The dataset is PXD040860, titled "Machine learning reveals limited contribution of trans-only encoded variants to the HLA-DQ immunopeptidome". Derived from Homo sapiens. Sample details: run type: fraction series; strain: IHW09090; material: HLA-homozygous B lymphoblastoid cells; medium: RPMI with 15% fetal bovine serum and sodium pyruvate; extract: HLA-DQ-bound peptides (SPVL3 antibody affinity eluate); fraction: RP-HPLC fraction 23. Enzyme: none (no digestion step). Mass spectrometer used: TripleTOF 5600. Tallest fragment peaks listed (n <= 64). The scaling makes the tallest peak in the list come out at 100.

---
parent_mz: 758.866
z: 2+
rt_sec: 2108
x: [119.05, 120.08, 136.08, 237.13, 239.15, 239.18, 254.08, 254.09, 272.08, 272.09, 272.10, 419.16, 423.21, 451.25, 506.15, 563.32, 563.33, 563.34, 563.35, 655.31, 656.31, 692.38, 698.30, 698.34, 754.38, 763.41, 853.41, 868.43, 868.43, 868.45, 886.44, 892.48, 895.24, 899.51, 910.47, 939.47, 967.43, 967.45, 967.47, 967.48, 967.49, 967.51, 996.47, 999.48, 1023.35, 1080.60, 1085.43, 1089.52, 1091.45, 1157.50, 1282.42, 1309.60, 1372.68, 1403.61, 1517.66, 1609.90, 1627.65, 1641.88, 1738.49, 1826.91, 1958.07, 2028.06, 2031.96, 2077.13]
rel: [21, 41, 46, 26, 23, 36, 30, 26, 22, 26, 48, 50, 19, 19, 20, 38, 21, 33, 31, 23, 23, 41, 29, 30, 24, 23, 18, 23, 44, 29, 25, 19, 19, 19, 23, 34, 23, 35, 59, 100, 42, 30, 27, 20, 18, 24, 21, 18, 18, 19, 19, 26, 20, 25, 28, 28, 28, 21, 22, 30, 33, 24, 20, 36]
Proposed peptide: DSSFLGGVVHLEAGE (confidence 90%)
Mods: none
Chemical formula: C66H101N17O24
Calculated monoisotopic mass: 1515.7205 Da
Share of listed intensity explained: 17%
Cleavages seen: 5 of 14
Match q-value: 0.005
Residues whose order the peaks leave open: D1-L5, G7-V8, L11-E15
Fragment annotation:
  655.31 y6
  754.38 y7
  910.47 y9
  967.48 y10
  999.48 b10
  272.09 b3-H2O
  419.16 b4-H2O
  120.08 imm(F)